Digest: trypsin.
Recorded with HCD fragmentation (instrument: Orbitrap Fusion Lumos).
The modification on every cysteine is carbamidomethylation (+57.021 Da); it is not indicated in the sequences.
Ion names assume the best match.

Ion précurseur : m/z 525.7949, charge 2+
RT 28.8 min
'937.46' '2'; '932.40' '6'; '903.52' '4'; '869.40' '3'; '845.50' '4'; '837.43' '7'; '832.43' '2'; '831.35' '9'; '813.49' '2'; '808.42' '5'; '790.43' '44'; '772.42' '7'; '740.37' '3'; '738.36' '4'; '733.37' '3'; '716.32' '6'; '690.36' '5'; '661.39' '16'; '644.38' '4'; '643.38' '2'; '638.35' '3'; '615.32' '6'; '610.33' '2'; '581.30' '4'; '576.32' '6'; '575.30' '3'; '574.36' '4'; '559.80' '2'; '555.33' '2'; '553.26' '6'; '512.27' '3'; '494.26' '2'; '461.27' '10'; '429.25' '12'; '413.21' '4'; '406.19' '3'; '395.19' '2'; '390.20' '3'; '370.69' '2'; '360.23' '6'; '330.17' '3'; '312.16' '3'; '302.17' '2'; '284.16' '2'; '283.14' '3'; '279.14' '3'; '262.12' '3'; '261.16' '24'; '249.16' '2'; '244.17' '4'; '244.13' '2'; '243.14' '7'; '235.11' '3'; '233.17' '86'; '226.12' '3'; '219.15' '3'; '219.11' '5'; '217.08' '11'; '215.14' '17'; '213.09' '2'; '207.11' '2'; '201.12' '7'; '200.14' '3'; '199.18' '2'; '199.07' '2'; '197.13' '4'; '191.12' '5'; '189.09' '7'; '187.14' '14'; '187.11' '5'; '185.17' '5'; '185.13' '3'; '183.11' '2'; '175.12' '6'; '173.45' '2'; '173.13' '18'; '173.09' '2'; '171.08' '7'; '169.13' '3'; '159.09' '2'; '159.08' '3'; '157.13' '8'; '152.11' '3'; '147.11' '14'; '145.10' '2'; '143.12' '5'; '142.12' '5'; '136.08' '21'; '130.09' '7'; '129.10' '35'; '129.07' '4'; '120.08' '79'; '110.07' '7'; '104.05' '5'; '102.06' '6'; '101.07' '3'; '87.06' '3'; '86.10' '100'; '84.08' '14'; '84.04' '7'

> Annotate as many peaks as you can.
147.11 -> y1 | 360.23 -> y3 | 461.27 -> y4 | 574.36 -> y5 | 661.39 -> y6 | 903.52 -> y8 | 261.16 -> b2 | 390.20 -> b3 | 790.43 -> b7 | 129.10 -> y1-H2O | 130.09 -> y1-NH3 | 244.13 -> y2-NH3 | 643.38 -> y6-H2O | 772.42 -> b7-H2O | 233.17 -> a2 | 173.13 -> internal-SI-CO | 183.11 -> internal-SI-H2O | 187.14 -> internal-IT-CO | 189.09 -> internal-ES-CO | 197.13 -> internal-IT-H2O | 199.07 -> internal-ES-H2O | 201.12 -> internal-SI | 215.14 -> internal-IT | 217.08 -> internal-ES | 243.14 -> internal-IE | 284.16 -> internal-SIT-H2O | 302.17 -> internal-SIT | 312.16 -> internal-IES-H2O | 330.17 -> internal-IES | 84.04 -> imm(E-H2O) | 84.08 -> imm(K-NH3) | 86.10 -> imm(L/I) | 87.06 -> imm(N) | 102.06 -> imm(E) | 120.08 -> imm(F)

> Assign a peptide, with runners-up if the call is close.
FIESITVNK 0.99